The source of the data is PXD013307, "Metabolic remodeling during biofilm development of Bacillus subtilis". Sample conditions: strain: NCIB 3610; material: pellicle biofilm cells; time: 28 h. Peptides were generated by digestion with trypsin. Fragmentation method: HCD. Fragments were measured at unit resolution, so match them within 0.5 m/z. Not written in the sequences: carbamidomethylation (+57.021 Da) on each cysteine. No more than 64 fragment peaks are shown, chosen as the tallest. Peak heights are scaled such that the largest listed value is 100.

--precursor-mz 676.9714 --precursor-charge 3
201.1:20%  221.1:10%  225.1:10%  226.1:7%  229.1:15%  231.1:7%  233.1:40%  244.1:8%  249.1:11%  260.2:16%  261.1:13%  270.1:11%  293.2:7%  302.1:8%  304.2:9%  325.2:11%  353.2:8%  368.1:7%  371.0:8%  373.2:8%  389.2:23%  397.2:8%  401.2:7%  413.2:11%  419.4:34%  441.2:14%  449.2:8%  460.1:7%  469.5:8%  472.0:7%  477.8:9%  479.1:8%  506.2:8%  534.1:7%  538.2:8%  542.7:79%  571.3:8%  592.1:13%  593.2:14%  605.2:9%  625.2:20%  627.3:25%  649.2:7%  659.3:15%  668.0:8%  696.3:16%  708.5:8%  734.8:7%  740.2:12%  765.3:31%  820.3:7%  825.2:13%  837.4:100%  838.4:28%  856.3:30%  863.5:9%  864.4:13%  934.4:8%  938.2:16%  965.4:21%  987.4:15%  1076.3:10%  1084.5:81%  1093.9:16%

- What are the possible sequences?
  {"GYM[+15.9949]M[+15.9949]TAYENVPLWHER": "almost certain"}

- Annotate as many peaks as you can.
  221.1: b2+, 304.2: y2+, 368.1: b3+, 419.4: y6++, 441.2: y3+, 472.0: y11+++, 538.2: b9-H2O++, 627.3: y4+, 740.2: y5+, 837.4: y6+, 838.4: y6+ 13C, 863.5: b14++

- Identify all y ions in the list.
  y2, y3, y4, y5, y6 and y11.

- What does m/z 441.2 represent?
  The peak at m/z 441.2 is the ion y3+, which here means the last 3 residues (HER), charge 1+.

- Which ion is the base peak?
  m/z 837.4 represents y6+, namely the last 6 residues (PLWHER), charge 1+.